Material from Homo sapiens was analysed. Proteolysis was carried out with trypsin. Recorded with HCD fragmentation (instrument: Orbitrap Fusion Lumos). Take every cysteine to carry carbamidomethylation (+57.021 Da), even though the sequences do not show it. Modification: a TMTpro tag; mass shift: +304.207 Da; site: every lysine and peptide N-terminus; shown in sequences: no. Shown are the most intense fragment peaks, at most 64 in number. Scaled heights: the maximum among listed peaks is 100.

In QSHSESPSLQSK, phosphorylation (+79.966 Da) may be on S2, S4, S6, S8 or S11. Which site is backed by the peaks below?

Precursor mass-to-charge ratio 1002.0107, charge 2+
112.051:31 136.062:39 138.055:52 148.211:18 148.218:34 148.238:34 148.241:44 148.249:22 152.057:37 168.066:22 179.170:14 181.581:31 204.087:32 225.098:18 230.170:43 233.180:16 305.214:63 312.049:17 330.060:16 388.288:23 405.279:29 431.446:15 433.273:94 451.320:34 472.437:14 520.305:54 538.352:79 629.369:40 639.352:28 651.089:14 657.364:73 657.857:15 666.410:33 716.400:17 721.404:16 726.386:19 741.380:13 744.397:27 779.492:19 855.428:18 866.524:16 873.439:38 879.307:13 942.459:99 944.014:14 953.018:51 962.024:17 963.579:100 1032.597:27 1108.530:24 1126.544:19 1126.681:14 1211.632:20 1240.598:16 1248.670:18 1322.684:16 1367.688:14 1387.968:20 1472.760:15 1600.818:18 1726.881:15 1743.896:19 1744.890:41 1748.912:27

Take b4 at 744.397 and b5 at 873.439: this evidence fits S6 and not S4. Localization to S6 is in line with y5 at 866.524 and y6 at 963.579; localization to S8 is not. A modification at S6 accounts for b2 at 520.305, b3 at 657.364 and b5 at 873.439, whereas one at S2 does not. It sits on S6: QSHSES[Phospho]PSLQSK.

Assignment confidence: 99%
Identified fragments:
- 451.32: y1
- 538.35: y2
- 666.41: y3
- 779.49: y4
- 866.52: y5
- 963.58: y6
- 433.27: b1
- 520.31: b2
- 657.36: b3
- 744.40: b4
- 873.44: b5
- 1032.60: y7-H3PO4
- 1248.67: y9-H3PO4
- 1472.76: y11-H3PO4
- 639.35: b3-H2O
- 726.39: b4-H2O
- 855.43: b5-H2O
- 942.46: b6-H3PO4
- 1126.54: b8-H3PO4
- 1367.69: b10-H3PO4
- 405.28: a1
- 629.37: a3
- 716.40: a4
- 953.02: parent-H3PO4++
- 225.10: int SH
- 305.21: cleaved tag